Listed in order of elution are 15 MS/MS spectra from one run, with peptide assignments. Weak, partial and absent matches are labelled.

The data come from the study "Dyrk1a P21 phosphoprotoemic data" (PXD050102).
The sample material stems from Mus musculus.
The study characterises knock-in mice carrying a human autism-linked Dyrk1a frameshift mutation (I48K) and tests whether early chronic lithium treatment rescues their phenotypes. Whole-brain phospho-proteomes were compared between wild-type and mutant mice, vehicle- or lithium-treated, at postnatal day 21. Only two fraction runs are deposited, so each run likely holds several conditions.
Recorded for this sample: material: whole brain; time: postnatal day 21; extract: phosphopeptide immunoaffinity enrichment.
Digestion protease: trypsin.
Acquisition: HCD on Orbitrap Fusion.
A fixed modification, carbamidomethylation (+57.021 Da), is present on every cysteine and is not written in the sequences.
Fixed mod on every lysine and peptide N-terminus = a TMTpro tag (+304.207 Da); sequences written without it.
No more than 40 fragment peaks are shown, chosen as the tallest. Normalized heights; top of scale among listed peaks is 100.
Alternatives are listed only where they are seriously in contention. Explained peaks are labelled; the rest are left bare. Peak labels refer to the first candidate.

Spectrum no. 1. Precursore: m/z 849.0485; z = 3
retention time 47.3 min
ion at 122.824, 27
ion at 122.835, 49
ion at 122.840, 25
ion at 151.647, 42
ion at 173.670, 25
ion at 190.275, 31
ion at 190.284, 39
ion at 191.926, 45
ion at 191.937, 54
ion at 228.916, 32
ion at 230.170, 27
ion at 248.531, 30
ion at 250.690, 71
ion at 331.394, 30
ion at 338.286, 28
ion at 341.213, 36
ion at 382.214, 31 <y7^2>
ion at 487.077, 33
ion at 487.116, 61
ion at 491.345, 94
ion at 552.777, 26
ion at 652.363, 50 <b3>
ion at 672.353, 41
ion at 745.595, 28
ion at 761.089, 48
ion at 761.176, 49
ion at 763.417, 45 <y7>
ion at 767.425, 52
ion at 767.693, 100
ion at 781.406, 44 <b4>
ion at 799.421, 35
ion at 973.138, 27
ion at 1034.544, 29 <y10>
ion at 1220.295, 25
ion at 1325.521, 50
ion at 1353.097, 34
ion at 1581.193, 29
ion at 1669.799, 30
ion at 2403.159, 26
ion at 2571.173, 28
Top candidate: EAFEEM(+15.99)EGTS(+79.97)PSSPPHSVAR (prob. 50%); alternatively EAFEEM(+15.99)EGT(+79.97)SPSSPPHSVAR (prob. 5%); alternatively none of these (prob. 45%)
The doubt is over which residue is modified.
Precursor neutral mass: 2544.124 Da

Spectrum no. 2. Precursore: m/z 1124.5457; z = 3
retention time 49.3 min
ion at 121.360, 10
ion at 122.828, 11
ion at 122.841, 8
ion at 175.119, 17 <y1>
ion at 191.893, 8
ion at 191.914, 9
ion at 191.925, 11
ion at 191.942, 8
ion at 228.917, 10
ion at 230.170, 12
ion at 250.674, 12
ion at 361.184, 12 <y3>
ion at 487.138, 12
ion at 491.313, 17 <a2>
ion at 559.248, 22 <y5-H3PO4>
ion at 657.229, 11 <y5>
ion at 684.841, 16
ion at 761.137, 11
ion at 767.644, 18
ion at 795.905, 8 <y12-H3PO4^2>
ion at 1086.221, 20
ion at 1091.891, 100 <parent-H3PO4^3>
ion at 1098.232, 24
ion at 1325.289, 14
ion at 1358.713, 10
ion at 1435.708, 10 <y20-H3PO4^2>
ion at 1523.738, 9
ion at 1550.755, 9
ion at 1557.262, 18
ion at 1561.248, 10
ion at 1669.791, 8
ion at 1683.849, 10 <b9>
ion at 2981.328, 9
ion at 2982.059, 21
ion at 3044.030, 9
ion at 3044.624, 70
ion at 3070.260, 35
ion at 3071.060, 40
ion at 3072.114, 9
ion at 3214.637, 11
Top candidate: VDEEEEKTDAQEGKVDS(+79.97)EGER (prob. 90%)
Source protein: R3H and coiled-coil domain-containing protein 1 (R3hcc1, Q8BSI6)
Precursor neutral mass: 3370.615 Da

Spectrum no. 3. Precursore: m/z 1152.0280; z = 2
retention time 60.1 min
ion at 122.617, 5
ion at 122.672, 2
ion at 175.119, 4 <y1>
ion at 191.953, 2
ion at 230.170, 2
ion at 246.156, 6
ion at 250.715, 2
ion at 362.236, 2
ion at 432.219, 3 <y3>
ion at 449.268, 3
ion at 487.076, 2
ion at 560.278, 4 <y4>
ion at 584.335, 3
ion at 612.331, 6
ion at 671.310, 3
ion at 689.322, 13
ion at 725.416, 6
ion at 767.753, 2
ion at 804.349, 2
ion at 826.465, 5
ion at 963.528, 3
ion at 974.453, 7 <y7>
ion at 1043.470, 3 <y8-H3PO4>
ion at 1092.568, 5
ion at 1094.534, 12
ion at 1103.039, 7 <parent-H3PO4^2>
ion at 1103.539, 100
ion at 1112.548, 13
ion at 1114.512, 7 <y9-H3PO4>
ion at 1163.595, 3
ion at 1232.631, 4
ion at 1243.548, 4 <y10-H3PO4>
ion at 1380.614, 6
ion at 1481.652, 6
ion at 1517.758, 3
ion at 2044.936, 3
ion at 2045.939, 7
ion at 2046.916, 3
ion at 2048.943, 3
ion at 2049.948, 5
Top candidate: TQDIEAEAS(+79.97)EERQQER (prob. 85%); alternatively T(+79.97)QDIEAEASEERQQER (prob. 5%)
The doubt is over which residue is modified.
Source protein: Isoform 2 of Sarcalumenin (Srl, Q7TQ48-1)
Precursor neutral mass: 2302.041 Da

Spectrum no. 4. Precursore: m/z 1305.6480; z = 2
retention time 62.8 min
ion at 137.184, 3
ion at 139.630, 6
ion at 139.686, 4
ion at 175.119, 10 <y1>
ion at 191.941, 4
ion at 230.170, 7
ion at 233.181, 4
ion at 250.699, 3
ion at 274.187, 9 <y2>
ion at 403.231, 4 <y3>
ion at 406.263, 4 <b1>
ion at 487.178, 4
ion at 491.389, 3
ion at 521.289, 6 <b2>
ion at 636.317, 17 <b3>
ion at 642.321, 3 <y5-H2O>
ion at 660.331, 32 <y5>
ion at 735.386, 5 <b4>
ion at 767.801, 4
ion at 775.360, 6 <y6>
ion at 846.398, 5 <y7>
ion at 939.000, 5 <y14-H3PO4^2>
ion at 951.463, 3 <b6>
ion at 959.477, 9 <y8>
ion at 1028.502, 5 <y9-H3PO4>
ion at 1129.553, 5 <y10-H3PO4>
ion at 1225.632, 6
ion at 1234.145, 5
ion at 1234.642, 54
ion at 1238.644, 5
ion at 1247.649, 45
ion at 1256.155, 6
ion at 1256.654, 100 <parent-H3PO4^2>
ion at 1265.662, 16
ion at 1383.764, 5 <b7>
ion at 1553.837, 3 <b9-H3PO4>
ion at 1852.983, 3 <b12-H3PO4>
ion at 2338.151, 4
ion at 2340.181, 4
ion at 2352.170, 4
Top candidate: TDDVSEKTS(+79.97)LADQEEVR (prob. 95%)
Source protein: Phospholipid-transporting ATPase IA (Atp8a1, P70704)
Precursor neutral mass: 2609.281 Da

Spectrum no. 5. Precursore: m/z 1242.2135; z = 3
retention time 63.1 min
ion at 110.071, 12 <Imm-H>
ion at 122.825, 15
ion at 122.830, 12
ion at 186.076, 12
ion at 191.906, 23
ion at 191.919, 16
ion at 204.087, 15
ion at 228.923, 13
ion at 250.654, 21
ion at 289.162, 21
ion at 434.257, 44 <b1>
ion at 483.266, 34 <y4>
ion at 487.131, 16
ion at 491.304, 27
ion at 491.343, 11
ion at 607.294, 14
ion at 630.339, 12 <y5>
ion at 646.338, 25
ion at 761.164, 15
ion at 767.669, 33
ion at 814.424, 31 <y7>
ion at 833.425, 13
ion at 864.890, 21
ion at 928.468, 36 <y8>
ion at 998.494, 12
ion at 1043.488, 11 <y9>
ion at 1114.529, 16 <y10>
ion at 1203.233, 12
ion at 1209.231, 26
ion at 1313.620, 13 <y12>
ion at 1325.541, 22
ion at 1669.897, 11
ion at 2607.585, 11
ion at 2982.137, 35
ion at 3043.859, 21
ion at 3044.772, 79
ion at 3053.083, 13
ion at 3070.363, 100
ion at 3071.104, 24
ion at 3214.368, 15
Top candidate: EPNGS(+79.97)AHASGSTSEEAEEQEAQADNPSFPNPR (prob. 50%); alternatively EPNGSAHAS(+79.97)GSTSEEAEEQEAQADNPSFPNPR (prob. 15%); alternatively EPNGSAHASGS(+79.97)TSEEAEEQEAQADNPSFPNPR (prob. 10%); alternatively EPNGSAHASGSTS(+79.97)EEAEEQEAQADNPSFPNPR (prob. 10%); alternatively none of these (prob. 15%)
The doubt is over which residue is modified.
Source protein: Adenylate cyclase type 3 (Adcy3, Q8VHH7)
Precursor neutral mass: 3723.619 Da

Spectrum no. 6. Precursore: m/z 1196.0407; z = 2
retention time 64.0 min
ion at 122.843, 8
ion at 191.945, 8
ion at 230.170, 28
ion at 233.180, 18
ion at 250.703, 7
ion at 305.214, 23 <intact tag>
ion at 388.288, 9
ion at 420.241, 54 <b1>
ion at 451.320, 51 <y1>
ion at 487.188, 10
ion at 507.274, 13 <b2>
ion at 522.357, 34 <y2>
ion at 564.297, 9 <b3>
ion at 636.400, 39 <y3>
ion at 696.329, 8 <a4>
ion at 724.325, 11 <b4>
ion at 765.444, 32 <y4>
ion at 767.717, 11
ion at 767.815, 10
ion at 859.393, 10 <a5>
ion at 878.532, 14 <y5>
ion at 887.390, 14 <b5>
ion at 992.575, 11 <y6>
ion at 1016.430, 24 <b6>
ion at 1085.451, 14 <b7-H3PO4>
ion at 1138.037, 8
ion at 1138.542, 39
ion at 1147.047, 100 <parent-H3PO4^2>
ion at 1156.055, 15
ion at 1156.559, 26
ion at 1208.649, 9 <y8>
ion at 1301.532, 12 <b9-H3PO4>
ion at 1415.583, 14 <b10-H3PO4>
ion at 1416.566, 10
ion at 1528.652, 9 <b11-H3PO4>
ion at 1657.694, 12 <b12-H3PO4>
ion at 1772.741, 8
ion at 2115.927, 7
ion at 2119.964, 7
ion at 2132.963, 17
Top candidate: DSGCYES(+79.97)SENLENAK (prob. 95%)
Source protein: SAM and SH3 domain-containing protein 1 (Sash1, P59808)
Precursor neutral mass: 2390.067 Da

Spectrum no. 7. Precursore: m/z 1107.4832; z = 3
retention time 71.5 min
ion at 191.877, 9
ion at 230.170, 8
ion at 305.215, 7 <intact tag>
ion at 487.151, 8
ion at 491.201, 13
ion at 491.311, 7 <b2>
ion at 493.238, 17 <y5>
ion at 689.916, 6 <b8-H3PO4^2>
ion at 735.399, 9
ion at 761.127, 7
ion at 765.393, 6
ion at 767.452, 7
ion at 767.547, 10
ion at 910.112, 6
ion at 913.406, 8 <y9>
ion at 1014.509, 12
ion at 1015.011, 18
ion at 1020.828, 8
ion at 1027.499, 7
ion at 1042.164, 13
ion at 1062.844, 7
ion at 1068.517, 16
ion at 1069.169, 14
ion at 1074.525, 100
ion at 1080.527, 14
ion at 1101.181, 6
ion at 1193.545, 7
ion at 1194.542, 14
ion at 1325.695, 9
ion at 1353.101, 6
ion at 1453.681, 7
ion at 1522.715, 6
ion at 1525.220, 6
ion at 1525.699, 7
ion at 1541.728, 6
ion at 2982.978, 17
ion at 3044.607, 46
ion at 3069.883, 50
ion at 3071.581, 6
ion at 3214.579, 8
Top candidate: SVSKES(+79.97)VASM(+15.99)GADS(+79.97)GDDFASDGSSSR (prob. 20%); alternatively SVS(+79.97)KESVASM(+15.99)GADS(+79.97)GDDFASDGSSSR (prob. 15%); alternatively SVSKES(+79.97)VAS(+79.97)M(+15.99)GADSGDDFASDGSSSR (prob. 10%); alternatively SVS(+79.97)KESVAS(+79.97)M(+15.99)GADSGDDFASDGSSSR (prob. 5%); alternatively none of these (prob. 50%)
The doubt is over which residue is modified.
Precursor neutral mass: 3319.428 Da

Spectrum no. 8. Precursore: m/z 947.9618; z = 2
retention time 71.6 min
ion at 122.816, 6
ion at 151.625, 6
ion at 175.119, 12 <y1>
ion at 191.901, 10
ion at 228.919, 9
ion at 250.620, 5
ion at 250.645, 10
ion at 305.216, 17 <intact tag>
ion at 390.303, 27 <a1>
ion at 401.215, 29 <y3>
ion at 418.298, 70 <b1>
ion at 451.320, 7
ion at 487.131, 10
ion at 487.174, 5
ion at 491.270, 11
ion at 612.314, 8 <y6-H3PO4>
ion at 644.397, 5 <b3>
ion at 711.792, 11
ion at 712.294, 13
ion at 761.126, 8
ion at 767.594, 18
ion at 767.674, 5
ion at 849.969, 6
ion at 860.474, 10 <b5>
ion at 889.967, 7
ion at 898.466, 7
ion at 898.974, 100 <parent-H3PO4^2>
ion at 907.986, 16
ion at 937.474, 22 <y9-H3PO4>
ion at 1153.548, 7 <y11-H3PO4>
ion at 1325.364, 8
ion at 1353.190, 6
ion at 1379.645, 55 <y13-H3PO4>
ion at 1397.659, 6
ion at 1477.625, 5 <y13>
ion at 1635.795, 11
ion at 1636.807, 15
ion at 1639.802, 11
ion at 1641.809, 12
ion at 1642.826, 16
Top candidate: LPESEPVEAAS(+79.97)PER (prob. 90%)
Source protein: Threonylcarbamoyl-AMP synthase (Yrdc, Q3U5F4)
Precursor neutral mass: 1893.909 Da

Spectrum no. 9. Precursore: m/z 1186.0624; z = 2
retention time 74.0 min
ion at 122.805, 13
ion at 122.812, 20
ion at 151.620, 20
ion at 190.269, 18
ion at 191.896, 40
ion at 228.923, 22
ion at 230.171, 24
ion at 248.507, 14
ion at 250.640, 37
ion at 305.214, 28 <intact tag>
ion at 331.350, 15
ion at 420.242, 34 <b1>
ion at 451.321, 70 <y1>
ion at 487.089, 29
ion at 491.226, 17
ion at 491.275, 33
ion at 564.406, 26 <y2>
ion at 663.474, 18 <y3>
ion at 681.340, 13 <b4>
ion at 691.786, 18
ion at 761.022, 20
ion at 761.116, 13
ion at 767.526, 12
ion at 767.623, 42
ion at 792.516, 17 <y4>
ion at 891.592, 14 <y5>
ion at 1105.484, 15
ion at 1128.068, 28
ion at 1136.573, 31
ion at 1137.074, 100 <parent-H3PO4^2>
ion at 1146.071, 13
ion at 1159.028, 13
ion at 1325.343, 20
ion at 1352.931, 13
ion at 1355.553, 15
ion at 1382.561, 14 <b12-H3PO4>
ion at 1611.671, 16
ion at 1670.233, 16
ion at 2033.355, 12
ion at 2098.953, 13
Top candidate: DSSSS(+79.97)GSGSDNDVEVIK (prob. 60%); alternatively DSSSSGS(+79.97)GSDNDVEVIK (prob. 10%); alternatively DSSSSGSGS(+79.97)DNDVEVIK (prob. 10%); alternatively none of these (prob. 20%)
The doubt is over which residue is modified.
Precursor neutral mass: 2370.110 Da

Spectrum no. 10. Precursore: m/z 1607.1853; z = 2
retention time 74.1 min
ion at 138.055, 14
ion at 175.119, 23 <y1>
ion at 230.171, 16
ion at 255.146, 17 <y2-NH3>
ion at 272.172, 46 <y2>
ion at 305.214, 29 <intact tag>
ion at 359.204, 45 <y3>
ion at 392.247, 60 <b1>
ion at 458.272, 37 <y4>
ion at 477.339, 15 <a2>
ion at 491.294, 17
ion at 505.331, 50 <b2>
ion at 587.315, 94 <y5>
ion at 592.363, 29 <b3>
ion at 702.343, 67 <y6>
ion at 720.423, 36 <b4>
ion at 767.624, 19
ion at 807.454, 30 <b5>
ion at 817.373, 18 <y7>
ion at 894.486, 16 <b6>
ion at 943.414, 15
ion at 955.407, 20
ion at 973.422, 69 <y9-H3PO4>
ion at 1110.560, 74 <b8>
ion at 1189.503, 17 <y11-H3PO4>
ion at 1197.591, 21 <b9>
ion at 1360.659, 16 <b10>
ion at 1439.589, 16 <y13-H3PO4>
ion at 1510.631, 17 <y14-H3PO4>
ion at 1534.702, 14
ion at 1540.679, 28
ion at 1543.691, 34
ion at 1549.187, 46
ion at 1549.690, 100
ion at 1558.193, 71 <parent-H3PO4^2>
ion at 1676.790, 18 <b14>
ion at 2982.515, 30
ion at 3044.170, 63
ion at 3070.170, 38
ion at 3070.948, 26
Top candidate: SISQSSTDSYSSAASYTDSS(+79.97)DDEVSPR (prob. 75%); alternatively SISQSSTDSYSSAASYTDS(+79.97)SDDEVSPR (prob. 25%)
The doubt is over which residue is modified.
Source protein: S-adenosylhomocysteine hydrolase-like protein 1 (Ahcyl1, Q80SW1)
Precursor neutral mass: 3212.356 Da

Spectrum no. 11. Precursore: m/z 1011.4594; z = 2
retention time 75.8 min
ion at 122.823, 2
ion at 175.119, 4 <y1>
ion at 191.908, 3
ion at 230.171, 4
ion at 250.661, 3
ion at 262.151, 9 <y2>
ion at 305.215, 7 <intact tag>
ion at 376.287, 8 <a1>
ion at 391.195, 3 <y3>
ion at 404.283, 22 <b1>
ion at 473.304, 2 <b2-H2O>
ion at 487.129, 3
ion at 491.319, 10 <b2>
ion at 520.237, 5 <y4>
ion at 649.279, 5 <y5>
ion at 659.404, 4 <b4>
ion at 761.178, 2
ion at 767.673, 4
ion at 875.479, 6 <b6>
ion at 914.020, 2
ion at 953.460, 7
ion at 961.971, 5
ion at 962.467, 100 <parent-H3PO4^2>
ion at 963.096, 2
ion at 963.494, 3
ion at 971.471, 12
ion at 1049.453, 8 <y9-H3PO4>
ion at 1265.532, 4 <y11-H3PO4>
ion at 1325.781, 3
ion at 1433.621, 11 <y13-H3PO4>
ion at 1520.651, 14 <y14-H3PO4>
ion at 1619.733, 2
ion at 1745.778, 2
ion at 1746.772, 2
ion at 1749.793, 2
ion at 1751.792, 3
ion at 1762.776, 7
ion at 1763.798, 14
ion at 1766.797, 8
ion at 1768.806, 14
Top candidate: VSPASES(+79.97)PFSEEESR (prob. 70%); alternatively VSPASESPFS(+79.97)EEESR (prob. 30%)
The doubt is over which residue is modified.
Source protein: Syntabulin (Sybu, Q8BHS8)
Precursor neutral mass: 2020.904 Da

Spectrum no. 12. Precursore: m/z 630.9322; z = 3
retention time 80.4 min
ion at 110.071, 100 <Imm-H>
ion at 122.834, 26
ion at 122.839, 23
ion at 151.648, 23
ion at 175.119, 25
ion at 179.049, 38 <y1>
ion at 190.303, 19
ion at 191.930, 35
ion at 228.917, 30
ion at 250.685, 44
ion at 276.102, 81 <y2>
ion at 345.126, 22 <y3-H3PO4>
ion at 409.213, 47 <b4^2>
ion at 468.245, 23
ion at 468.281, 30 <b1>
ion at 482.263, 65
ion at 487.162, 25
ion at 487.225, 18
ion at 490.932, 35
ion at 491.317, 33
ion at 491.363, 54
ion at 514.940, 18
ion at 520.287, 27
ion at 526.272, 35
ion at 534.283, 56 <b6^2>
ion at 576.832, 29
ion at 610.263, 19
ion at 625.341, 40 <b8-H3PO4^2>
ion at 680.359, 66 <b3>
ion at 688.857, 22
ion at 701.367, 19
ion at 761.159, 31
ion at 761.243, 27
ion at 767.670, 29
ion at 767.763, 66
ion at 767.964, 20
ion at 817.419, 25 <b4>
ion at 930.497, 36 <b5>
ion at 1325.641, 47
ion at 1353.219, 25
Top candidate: YPDHLHIS(+79.97)TS(+79.97)PC (prob. 90%)
Source protein: Voltage-dependent calcium channel gamma-7 subunit (Cacng7, P62956)
Precursor neutral mass: 1889.775 Da

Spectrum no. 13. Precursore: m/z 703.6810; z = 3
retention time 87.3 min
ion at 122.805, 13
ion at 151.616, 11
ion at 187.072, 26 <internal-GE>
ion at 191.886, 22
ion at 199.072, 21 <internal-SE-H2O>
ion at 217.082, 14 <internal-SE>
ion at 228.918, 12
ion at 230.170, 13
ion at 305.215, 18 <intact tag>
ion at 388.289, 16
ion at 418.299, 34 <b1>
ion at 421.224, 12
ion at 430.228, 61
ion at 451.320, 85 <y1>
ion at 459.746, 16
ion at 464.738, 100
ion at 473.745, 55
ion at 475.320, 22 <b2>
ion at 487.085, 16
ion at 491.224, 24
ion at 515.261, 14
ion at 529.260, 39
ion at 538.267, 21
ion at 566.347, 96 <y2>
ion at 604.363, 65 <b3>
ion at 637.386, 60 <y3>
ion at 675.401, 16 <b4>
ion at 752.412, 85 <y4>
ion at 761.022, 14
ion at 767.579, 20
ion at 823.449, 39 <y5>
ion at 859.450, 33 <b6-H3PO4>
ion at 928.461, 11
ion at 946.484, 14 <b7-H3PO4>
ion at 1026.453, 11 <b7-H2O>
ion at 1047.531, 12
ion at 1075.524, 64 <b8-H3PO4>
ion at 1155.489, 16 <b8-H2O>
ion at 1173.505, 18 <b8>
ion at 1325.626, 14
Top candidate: LGEAS(+79.97)DSELADADK (prob. 99%)
Source protein: Centrosomal protein of 170 kDa (Cep170, Q6A065)
Precursor neutral mass: 2108.021 Da

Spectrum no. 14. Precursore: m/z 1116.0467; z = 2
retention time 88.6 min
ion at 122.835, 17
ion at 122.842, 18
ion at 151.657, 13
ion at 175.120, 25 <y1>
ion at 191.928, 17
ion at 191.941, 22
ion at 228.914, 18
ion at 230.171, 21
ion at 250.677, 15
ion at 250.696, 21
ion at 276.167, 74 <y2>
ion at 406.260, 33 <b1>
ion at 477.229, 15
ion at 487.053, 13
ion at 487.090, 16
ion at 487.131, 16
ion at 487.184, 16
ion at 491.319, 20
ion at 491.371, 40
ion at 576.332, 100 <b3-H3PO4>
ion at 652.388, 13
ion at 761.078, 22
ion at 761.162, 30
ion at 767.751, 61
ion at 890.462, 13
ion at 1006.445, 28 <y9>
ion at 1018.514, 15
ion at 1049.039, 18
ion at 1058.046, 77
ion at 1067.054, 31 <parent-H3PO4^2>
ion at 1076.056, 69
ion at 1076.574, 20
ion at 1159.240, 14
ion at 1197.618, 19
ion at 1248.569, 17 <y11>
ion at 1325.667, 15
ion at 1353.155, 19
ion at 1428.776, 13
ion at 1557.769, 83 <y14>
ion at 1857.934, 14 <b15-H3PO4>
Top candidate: TST(+79.97)PVILEGAQEETDTR (prob. 75%); alternatively TS(+79.97)TPVILEGAQEETDTR (prob. 15%)
The doubt is over which residue is modified.
Source protein: Biorientation of chromosomes in cell division protein 1-like 1 (Bod1l, E9Q6J5)
Precursor neutral mass: 2230.079 Da

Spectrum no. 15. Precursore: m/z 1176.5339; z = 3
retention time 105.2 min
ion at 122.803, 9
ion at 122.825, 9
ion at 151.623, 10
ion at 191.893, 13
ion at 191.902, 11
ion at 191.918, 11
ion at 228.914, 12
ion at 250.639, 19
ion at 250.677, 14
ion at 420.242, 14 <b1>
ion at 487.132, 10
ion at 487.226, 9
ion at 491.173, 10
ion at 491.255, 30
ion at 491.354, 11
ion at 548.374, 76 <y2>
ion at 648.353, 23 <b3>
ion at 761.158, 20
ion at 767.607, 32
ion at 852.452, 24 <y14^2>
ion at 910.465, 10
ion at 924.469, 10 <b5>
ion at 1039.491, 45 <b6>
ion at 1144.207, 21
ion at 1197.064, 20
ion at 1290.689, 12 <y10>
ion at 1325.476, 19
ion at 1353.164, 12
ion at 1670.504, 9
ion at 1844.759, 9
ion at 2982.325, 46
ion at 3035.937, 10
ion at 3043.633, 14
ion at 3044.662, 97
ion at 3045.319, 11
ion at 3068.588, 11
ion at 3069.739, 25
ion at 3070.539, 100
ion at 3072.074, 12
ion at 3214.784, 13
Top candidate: DLDFEDPY(+79.97)EDSNGRAEPEVTGSGDPK (prob. 55%); alternatively DLDFEDPYEDS(+79.97)NGRAEPEVTGSGDPK (prob. 30%); alternatively none of these (prob. 15%)
The doubt is over which residue is modified.
Source protein: SH2 domain-containing adapter protein D (Shd, O88834)
Precursor neutral mass: 3526.580 Da